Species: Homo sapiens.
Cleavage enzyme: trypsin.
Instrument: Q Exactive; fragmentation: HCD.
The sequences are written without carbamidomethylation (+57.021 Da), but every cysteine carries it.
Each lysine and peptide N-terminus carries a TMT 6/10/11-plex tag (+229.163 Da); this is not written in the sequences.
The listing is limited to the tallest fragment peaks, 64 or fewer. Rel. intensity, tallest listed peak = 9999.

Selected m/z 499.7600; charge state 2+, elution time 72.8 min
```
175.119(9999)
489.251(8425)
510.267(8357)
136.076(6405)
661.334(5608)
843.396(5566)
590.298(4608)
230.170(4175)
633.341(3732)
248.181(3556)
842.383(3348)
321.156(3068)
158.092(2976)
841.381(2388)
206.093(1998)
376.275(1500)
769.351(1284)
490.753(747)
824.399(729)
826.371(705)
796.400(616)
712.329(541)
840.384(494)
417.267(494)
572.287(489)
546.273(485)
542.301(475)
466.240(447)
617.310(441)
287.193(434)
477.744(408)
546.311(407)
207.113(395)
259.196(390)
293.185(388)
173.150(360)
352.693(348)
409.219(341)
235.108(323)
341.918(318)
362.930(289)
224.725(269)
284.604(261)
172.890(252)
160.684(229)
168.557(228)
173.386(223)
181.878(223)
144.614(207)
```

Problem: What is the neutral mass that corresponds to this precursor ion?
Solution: It is 997.505 Da, since (m/z − 1.00728) × 2 gives that value.

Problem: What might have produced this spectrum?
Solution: GSDTAYR
Estimated confidence: 95%

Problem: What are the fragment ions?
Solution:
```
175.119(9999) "y1"
489.251(8425) "b3"
510.267(8357) "y4"
136.076(6405) "imm(Y)"
661.334(5608) "b5"
843.396(5566) "?"
590.298(4608) "b4"
230.170(4175) "whole tag"
633.341(3732) "a5"
248.181(3556) "?"
842.383(3348) "?"
321.156(3068) "y2-NH3"
158.092(2976) "y1-NH3"
841.381(2388) "?"
206.093(1998) "?"
376.275(1500) "?"
769.351(1284) "?"
490.753(747) "parent-H2O^2"
824.399(729) "b6"
826.371(705) "?"
796.400(616) "a6"
712.329(541) "y6"
840.384(494) "?"
417.267(494) "?"
572.287(489) "b4-H2O"
546.273(485) "?"
542.301(475) "?"
466.240(447) "?"
617.310(441) "?"
287.193(434) "b1"
477.744(408) "?"
546.311(407) "?"
207.113(395) "int. AY-CO"
259.196(390) "a1"
293.185(388) "?"
173.150(360) "?"
352.693(348) "?"
409.219(341) "y3"
235.108(323) "int. AY"
341.918(318) "?"
362.930(289) "?"
224.725(269) "?"
284.604(261) "?"
172.890(252) "?"
160.684(229) "?"
168.557(228) "?"
173.386(223) "?"
181.878(223) "?"
144.614(207) "?"
```

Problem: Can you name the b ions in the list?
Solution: b1, b3, b4, b5 and b6.

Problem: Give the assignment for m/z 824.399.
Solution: Assignment for m/z 824.399: b6, i.e. the first 6 residues (GSDTAY), charge 1+.

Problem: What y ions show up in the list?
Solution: y1, y3, y4 and y6.

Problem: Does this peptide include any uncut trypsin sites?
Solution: It has none.